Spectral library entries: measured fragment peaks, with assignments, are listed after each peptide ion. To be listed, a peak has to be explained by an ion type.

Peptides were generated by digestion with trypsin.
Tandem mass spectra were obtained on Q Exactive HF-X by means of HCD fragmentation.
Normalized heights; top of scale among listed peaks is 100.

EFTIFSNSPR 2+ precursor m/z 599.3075
102.057	14	a1
120.083	27	Imm-F
249.126	34	a2
277.122	17	b2
360.159	27	b3-H2O
473.250	13	y4
560.287	40	y5
707.356	100	y6
820.439	23	y7
921.496	22	y8
Posterior probability: 99%

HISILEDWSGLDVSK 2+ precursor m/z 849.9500
110.073	43	Imm-H
129.104	21	y1-H2O
130.088	13	y1-NH3
147.115	37	y1
223.158	100	a2
234.149	14	y2
251.153	83	b2
338.186	11	b3
433.262	10	b4-H2O
891.465	12	y8
1135.541	10	y10
1248.626	14	y11
1448.742	38	y13
Posterior probability: 99%